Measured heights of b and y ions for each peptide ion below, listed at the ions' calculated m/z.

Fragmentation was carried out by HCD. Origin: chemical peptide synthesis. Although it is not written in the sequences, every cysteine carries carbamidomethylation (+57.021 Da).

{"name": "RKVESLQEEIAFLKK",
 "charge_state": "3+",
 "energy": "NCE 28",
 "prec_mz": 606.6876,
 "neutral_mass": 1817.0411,
 "mzs": [143.1053,147.1128,275.2078,285.2033,300.6768,357.2189,384.2718,388.2918,421.2481,424.7657,485.7694,513.3143,535.3602,550.2908,553.3162,600.3464,642.3513,653.3743,713.4304,715.8856,719.4814,841.4890,848.5240,970.5316,977.5666,1099.5742,1105.6252],
 "intensities": [4.95,77.15,34.45,4.86,6.28,21.95,5.40,15.83,41.67,8.67,35.42,18.77,29.22,100.00,16.49,29.52,31.10,7.23,55.66,23.50,52.00,26.88,57.47,11.46,86.67,15.38,18.85],
 "assignment": ["b2^2","y1","y2","b2","b5^2","b6^2","b3","y3","b7^2","y7^2","b8^2","b4","y4","b9^2","y9^2","b5","b11^2","y11^2","b6","b12^2","y6","b7","y7","b8","y8","b9","y9"]}

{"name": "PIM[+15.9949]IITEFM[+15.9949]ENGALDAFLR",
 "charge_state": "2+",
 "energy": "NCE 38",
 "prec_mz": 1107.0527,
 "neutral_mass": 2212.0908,
 "mzs": [175.1190,211.1441,288.2030,358.1795,435.2714,471.2636,506.3085,584.3477,621.3355,734.4196,862.4781,976.5211,1105.5636,1252.5990,1629.7577],
 "intensities": [11.91,25.00,3.25,100.00,1.57,35.67,39.99,4.30,6.36,4.57,9.17,10.47,10.10,1.33,2.71],
 "assignment": ["y1","b2","y2","b3","y3","b4","y4","b5","y5","y6","y8","y9","y10","y11","y14"]}

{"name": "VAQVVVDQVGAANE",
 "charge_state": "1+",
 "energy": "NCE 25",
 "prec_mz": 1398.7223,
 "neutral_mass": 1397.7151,
 "mzs": [262.1034,299.1714,398.2398,461.1991,497.3082,560.2675,596.3766,688.3260,711.4036,803.3530,839.4622,902.4214,938.5306,995.5520,1001.4898,1066.5891,1100.5582,1137.6262,1228.6168,1251.6692],
 "intensities": [1.53,14.76,33.37,7.92,58.01,9.41,37.55,9.98,23.39,12.98,91.94,9.75,100.00,24.54,5.67,33.67,1.46,24.99,1.68,3.36],
 "assignment": ["y2","b3","b4","y5","b5","y6","b6","y7","b7","y8","b8","y9","b9","b10","y10","b11","y11","b12","y12","b13"]}

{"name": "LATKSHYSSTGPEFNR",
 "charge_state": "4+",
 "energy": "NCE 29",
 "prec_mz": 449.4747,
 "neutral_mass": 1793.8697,
 "mzs": [175.1190,185.1284,218.6188,286.1761,289.1619,331.6665,360.1772,401.2163,436.2303,444.7323,488.2484,538.7722,561.2692,565.2729,567.2829,638.3621,662.3256,680.3306,719.3471,753.8648,801.4254,888.4574],
 "intensities": [18.77,25.93,3.91,4.11,23.72,30.03,2.64,1.63,100.00,13.39,4.46,2.48,3.81,57.23,48.51,5.91,13.28,4.13,4.51,3.40,6.44,3.77],
 "assignment": ["y1","b2","y3^2","b3","y2","y5^2","y6^2","b7^2","y3","b8^2","b9^2","b10^2","y15^3","y4","b11^2","b6","y5","b13^2","y6","b14^2","b7","b8"]}

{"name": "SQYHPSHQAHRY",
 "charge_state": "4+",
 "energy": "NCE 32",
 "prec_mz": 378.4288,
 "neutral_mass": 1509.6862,
 "mzs": [216.0979,238.1242,273.6428,332.4984,338.1823,379.1612,406.2015,449.7176,475.2412,498.2439,546.2783,674.3369,811.3958,898.4278,995.4806],
 "intensities": [19.18,8.98,6.60,5.50,24.00,4.67,66.65,46.83,58.59,80.37,97.61,100.00,19.29,21.72,10.31],
 "assignment": ["b2","y3^2","y4^2","y8^3","y2","b3","y6^2","y7^2","y3","y8^2","y4","y5","y6","y7","y8"]}

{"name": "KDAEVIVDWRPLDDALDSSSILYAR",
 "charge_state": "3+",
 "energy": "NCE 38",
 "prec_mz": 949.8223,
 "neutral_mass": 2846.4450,
 "mzs": [175.1190,244.1292,246.1561,315.1663,409.2194,444.2089,522.3035,543.2773,635.3875,656.3614,722.4196,769.4041,809.4516,818.4149,870.4567,896.4654,896.4836,989.5051,1011.5106,1047.0186,1096.5527,1124.5946,1153.0947,1195.6317,1202.6290,1267.1503,1302.6688,1310.6587,1360.1824,1425.6857],
 "intensities": [44.70,24.60,7.27,9.29,5.94,11.49,5.98,13.98,3.52,7.73,4.99,1.98,5.36,2.28,3.63,56.93,56.93,100.00,12.90,9.26,9.28,4.95,12.23,29.03,7.16,3.80,4.17,15.94,5.03,3.68],
 "assignment": ["y1","b2","y2","b3","y3","b4","y4","b5","y5","b6","y6","b13^2","y7","y15^2","b8","y16^2","y8","y17^2","y9","y18^2","y19^2","y10","y20^2","y11","y21^2","y22^2","y23^2","y12","y24^2","y13"]}

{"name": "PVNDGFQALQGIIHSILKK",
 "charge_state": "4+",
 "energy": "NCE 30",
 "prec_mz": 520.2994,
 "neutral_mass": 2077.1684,
 "mzs": [147.1128,426.1983,483.2198,504.8318,568.8611,625.4032,630.2882,660.9218,724.9510,725.4669,758.3468,829.3839],
 "intensities": [10.96,17.98,44.17,50.83,47.97,66.70,21.15,100.00,19.54,26.76,22.06,21.11],
 "assignment": ["y1","b4","b5","y9^2","y10^2","y11^2","b6","y12^2","y13^2","y6","b7","b8"]}

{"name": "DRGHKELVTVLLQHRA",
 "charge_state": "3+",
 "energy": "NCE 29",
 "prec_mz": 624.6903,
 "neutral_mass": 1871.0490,
 "mzs": [246.1561,297.6590,362.1803,369.2245,383.2150,418.7223,466.2157,468.2565,469.2825,511.2736,518.7803,568.3146,594.3107,624.3576,737.4417,836.5101,935.5057,937.5578,1036.6262],
 "intensities": [4.38,4.56,12.47,7.31,10.52,20.98,7.84,36.11,8.07,26.78,26.76,24.58,5.34,100.00,30.57,13.68,5.77,30.05,4.99],
 "assignment": ["y2","b5^2","b6^2","y6^2","y3","b7^2","b4","b8^2","y8^2","y4","b9^2","b10^2","b5","y5","y6","y7","b8","y8","y9"]}

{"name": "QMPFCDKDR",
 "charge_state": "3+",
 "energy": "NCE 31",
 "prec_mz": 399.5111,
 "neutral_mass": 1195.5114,
 "mzs": [175.1190,209.6241,260.1064,267.1375,290.1459,347.1529,418.2408,420.6871,469.2134,533.2678,693.2985,840.3669,937.4196],
 "intensities": [78.08,1.97,1.86,1.40,21.89,30.93,50.29,75.54,73.73,47.80,100.00,76.17,2.62],
 "assignment": ["y1","y3^2","b2","y4^2","y2","y5^2","y3","y6^2","y7^2","y4","y5","y6","y7"]}